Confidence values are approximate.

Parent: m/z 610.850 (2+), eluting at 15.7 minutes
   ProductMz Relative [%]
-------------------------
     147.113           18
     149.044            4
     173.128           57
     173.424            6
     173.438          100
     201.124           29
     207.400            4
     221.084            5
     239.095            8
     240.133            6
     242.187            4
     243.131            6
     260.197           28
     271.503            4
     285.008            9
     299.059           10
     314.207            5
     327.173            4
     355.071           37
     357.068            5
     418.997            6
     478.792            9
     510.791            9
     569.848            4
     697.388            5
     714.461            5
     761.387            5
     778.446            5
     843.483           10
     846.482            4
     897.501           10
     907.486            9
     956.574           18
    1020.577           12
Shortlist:
- TVIEKM(ox)KDIK 99%
PTMs: oxidation on M6 | Elemental formula: C53H97N13O17S | Organism: Clostridioides difficile | Observed mass: 1219.685 Da
Labelled peaks: y_1 147.11, a_2 173.13, b_2 201.12, y_2-H2O 242.19, y_2 260.20, b_3 314.21, y_8-CH4SO++ 478.79, y_8++ 510.79, y_6 778.45, b_7 846.48, b_8-CH4SO 897.50, y_7 907.49, y_8-CH4SO 956.57, y_8 1020.58

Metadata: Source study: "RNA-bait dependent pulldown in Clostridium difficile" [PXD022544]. Organism: Clostridioides difficile 630. RNA-binding proteins of Clostridium difficile strain 630 were captured from cell lysate with biotinylated bait RNAs on streptavidin beads and identified by mass spectrometry. Bait RNAs coupled to adaptor-biotin streptavidin Dynabeads M-270; lysate applied, washed, eluted with LDS sample buffer; LC-MS/MS on Orbitrap Fusion. Experimental condition: strain: 630; material: cell lysate; extract: RNA-bait pull-down eluate (streptavidin beads). The proteins underwent trypsin digestion. Data were collected with HCD fragmentation on Orbitrap Fusion.